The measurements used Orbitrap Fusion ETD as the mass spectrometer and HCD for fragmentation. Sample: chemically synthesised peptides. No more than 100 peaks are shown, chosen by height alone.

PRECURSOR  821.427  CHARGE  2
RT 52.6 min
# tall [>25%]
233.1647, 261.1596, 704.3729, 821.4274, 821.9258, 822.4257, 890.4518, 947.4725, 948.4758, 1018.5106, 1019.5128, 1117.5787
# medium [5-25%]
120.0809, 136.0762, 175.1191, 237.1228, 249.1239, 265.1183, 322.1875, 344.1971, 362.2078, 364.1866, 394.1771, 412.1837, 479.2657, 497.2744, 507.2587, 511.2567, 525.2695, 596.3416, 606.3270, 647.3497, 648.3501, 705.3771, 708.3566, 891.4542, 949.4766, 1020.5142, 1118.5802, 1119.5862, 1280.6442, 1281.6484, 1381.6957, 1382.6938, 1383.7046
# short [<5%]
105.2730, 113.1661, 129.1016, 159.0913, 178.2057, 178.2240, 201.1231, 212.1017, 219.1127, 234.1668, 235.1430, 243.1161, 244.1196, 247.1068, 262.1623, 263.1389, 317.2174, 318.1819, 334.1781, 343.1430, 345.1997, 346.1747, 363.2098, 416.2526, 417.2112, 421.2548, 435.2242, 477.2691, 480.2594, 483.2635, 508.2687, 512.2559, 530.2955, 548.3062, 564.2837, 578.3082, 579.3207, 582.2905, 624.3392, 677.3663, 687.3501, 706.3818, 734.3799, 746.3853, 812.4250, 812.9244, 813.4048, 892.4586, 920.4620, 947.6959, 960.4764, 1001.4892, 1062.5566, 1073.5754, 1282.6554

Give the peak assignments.
175.1191  y1
322.1875  y2
421.2548  y3
647.3497  y5
704.3729  y6
890.4518  y7
947.4725  y8
1018.5106  y9
1117.5787  y10
1280.6442  y11
1381.6957  y12
261.1596  b2
362.2078  b3
525.2695  b4
624.3392  b5
687.3501  y6-NH3
1001.4892  y9-NH3
344.1971  b3-H2O
507.2587  b4-H2O
606.3270  b5-H2O
677.3663  b6-H2O
734.3799  b7-H2O
920.4620  b8-H2O
233.1647  a2
497.2744  a4
596.3416  a5
812.4250  precursor-H2O++
821.4274  precursor++
235.1430  YV-CO internal
237.1228  TY-CO internal
247.1068  TY-H2O internal
249.1239  FT internal
263.1389  YV internal
265.1183  TY internal
334.1781  YVA internal
346.1747  TYV-H2O internal
364.1866  TYV internal
394.1771  FTY-H2O internal
412.1837  FTY internal
435.2242  TYVA internal
511.2567  FTYV internal
120.0809  imm. F
136.0762  imm. Y
159.0913  imm. W
234.1668  a2 13C
262.1623  b2 13C
345.1997  b3-H2O 13C
363.2098  b3 13C
508.2687  b4-H2O 13C
512.2559  FTYV internal 13C
648.3501  y5 13C
705.3771  y6 13C
706.3818  y6 13C2
812.9244  precursor-H2O++ 13C
821.9258  precursor++ 13C
822.4257  precursor++ 13C2
891.4542  y7 13C
892.4586  y7 13C2
948.4758  y8 13C
949.4766  y8 13C2
1019.5128  y9 13C
1020.5142  y9 13C2
1118.5802  y10 13C
1119.5862  y10 13C2
1281.6484  y11 13C
1282.6554  y11 13C2
1382.6938  y12 13C
1383.7046  y12 13C2

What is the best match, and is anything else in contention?
LFTYVAGWGPEVFR (prob. 0.99)